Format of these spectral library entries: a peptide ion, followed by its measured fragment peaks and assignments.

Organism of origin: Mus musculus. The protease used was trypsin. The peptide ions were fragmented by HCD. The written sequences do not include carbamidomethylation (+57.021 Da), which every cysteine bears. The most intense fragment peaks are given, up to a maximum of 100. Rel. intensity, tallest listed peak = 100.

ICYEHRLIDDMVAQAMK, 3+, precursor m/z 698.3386
(101.071 33) Imm-Q;(102.055 5) Imm-E;(104.053 50) Imm-M;(110.072 44) Imm-H;(115.087 5);(120.081 26);(127.087 5);(129.103 83) y1-H2O+;(130.087 64) y1-NH3+;(131.118 100);
(133.043 33) Imm-C(cam);(136.076 55) Imm-Y;(143.118 5) internal VA-CO;(147.113 100) y1+;(155.081 5);(157.134 28);(159.092 5);(168.103 4);(171.113 9) internal VA;(182.093 4);
(183.076 4);(185.129 5);(185.165 4);(200.103 40) internal AQ;(201.124 6);(211.144 4);(231.116 4) internal MV;(240.069 9);(246.127 33) a2+;(247.075 5) internal DM;
(257.095 27);(260.143 11) y2-H2O+;(271.140 23) internal AQA;(274.122 61) b2+;(277.142 6);(278.154 59) y2+;(293.113 5) internal YE;(296.107 33) internal CY-CO;(299.172 5) internal VAQ;(324.101 5) internal CY;
(346.178 8);(349.191 50) y3+;(362.102 5) internal DDM;(373.656 15);(416.201 4);(430.198 21) b6++;(453.144 5) internal CYE;(459.239 13) y4-H2O+;(460.222 17) y4-NH3+;(461.170 4) internal DDMV;
(472.742 14);(477.249 20) y4+;(486.740 17) b7++;(521.753 22);(544.254 10);(548.287 46) y5+;(586.274 14) internal YEHR;(587.273 16);(601.767 40);(635.363 12);
(636.806 17);(647.355 14) y6+;(655.307 5);(658.308 55) b10++;(667.288 26);(672.828 10);(716.822 23);(723.829 16) b11++;(724.334 20) b11++ M+1;(731.302 4);
(736.856 4);(746.304 9);(750.389 15);(752.334 9);(764.393 19) y13++;(764.893 24) y13++ M+1;(772.377 5);(773.364 13) b12++;(773.867 17) b12++ M+1;(778.397 19) y7+;
(816.370 11);(828.912 12) y14++;(829.413 15) y14++ M+1;(852.390 15);(859.389 5) b6+;(872.902 4);(879.430 5);(893.420 14) y8+;(910.443 25) y15++;(927.465 13);
(990.457 15) y16++;(990.963 36);(1008.444 13) y9+;(1042.495 22);(1087.505 11);(1173.530 5);(1202.529 11);(1272.602 5);(1315.617 6) b10+;(1504.677 5)
Estimated confidence: 99%

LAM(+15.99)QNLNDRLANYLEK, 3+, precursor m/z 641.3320
(101.071 17) Imm-Q;(102.055 20) Imm-E;(104.053 63) Imm-M;(106.050 6);(110.072 33);(115.087 6);(119.049 6);(120.081 32);(127.087 8);(129.066 6);
(129.102 89) y1-H2O+;(130.086 38) y1-NH3+;(136.076 100) Imm-Y;(138.055 26);(141.102 6);(143.118 25);(147.113 50) y1+;(155.082 12);(157.134 58) a2+;(161.074 12);
(165.070 12);(169.097 6);(171.113 7);(173.092 8);(173.129 13);(183.149 9);(185.129 36) b2+;(186.124 6);(189.069 51);(195.088 9);
(199.108 33);(199.180 7);(200.140 7);(201.087 15);(201.123 13);(202.054 8);(212.103 11);(215.139 6);(217.082 8);(219.080 6);
(226.118 8);(227.103 38);(231.124 11);(240.134 19);(243.134 8);(244.130 7);(249.160 17);(250.119 6);(258.145 42) y2-H2O+;(260.106 26);
(265.118 10);(276.101 8);(276.156 31) y2+;(277.155 9);(293.113 6);(298.140 28);(332.164 6) b3+;(355.161 10);(364.150 10);(389.239 14) y3+;
(390.145 6) internal M(+15.99)QN;(410.203 10);(486.200 9);(544.201 8);(552.305 7) y4+;(582.304 6);(593.786 7);(601.222 11);(614.260 7);(618.325 7) y10++;
(659.379 8);(674.866 10) y11++;(677.384 12);(693.065 6);(703.901 7);(707.077 8);(716.410 6);(731.887 12) y12++;(754.755 9);(759.101 6);
(759.438 9);(778.097 8);(783.443 8);(783.768 9);(787.399 18) y13-NH3++;(795.919 9) y13++;(797.438 9);(806.121 6);(811.793 6);(815.351 7);
(821.459 7);(837.431 12) y14-CH4SO++;(869.432 7) y14++;(872.950 6);(905.452 5);(908.465 7);(911.467 6);(952.410 11);(980.047 6);(1006.565 6) y8+
Estimated confidence: 99%